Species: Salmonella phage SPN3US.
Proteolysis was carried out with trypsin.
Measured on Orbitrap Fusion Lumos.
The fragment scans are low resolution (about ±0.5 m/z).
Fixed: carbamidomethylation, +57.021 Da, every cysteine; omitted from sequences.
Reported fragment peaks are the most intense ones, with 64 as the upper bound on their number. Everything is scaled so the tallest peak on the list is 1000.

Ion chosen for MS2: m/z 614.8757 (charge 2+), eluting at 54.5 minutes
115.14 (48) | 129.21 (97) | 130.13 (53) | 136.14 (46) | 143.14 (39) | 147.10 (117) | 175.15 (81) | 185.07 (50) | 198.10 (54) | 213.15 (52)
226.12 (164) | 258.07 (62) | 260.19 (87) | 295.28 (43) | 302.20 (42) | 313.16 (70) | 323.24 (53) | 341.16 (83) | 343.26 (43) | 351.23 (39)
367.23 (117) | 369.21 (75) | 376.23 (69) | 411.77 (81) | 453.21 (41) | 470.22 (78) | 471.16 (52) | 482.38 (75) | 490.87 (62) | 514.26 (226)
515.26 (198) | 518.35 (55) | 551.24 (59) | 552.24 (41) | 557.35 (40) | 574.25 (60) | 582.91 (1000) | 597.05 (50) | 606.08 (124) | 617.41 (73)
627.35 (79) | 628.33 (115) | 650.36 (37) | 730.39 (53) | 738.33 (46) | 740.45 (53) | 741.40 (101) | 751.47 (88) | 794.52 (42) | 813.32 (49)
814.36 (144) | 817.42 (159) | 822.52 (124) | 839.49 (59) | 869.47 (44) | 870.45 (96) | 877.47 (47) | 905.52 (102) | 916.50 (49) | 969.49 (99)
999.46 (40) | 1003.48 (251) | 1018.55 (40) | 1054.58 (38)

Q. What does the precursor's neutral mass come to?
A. 1227.737 Da [(m/z − 1.00728) × 2].

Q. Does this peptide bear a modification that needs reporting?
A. Yes, namely oxidation on M9.

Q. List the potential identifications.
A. RLVLPTAAM[Oxidation]IK
Assignment confidence: 99%
Lower-ranked matches: nothing close

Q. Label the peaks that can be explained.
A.
147.10  y1
260.19  y2
650.36  y6
369.21  b3
482.38  b4
751.47  b7
822.52  b8
411.77  b8(2+)
969.49  b9
730.39  y7-17
351.23  b3-18
341.16  a3
794.52  a8
129.21  a1 or y1-18
606.08  precursor-18(2+)

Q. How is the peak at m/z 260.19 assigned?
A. For m/z 260.19, the assignment is y2: the last 2 residues (IK), charge 1+.

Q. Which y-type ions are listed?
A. y1, y2 and y6.